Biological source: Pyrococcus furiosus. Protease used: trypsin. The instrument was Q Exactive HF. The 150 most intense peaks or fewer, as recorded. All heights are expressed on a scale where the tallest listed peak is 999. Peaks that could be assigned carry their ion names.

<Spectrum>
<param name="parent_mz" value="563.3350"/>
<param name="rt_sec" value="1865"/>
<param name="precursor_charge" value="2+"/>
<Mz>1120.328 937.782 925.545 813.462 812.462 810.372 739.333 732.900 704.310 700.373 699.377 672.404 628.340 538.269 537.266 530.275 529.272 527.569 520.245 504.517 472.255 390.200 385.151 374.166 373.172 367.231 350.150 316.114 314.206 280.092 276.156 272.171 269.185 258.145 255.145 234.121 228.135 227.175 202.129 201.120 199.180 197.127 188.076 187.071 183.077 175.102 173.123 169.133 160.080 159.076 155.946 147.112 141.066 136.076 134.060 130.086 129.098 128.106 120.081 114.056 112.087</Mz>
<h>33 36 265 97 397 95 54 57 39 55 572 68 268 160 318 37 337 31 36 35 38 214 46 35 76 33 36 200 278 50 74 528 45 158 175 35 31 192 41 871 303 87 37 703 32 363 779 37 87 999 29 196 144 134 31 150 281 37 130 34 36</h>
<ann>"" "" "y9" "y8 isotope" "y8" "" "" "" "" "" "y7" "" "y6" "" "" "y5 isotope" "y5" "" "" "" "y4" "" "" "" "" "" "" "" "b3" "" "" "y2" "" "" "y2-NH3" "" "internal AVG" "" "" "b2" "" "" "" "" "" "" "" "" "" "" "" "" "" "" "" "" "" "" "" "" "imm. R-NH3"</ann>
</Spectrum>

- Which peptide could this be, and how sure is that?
  TVIIAVGAEPR (0.99)